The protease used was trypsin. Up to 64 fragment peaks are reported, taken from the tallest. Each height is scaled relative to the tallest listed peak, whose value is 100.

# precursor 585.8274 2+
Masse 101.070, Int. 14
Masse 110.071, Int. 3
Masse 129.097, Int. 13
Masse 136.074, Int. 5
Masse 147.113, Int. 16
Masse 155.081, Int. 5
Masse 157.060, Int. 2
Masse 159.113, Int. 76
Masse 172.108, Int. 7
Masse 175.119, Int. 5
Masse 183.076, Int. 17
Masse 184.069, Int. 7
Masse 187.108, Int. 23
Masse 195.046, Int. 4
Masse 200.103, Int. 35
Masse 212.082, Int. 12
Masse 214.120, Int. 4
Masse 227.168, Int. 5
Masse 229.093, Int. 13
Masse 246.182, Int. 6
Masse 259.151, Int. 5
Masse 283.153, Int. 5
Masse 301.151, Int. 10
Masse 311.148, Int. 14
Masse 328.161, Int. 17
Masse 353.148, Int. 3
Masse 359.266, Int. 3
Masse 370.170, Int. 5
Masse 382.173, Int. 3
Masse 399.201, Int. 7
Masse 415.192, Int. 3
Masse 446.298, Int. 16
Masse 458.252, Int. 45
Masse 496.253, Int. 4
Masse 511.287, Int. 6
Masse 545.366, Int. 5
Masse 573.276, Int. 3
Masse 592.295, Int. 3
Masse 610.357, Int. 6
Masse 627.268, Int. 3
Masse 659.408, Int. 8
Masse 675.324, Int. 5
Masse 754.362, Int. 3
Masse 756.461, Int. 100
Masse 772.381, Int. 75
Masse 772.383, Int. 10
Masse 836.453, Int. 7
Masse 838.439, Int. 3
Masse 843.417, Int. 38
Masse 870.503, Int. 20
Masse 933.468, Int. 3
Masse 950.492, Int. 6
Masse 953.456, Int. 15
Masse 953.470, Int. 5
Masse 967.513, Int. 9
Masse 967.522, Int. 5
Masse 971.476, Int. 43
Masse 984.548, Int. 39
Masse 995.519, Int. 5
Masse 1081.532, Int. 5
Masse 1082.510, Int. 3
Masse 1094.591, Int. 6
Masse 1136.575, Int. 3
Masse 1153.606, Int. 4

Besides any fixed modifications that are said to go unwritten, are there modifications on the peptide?
No, nothing to report.

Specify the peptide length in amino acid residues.
It contains 11 residues.

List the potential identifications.
#1 SVNNPNVSLVK (99%)

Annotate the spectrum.
y1 = 147.113; y2 = 246.182; y3 = 359.266; y4 = 446.298; y5 = 545.366; y6 = 659.408; y7 = 756.461; y8 = 870.503; y9 = 984.548; b2 = 187.108; b3 = 301.151; b4 = 415.192; y9-NH3 = 967.522; a2 = 159.113; VNN internal = 328.161; PNVSL internal = 511.287; PNVSLV internal = 610.357

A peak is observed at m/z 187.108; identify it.
The ion b2 gives the peak at m/z 187.108; it corresponds to the first 2 residues (SV), charge 1+.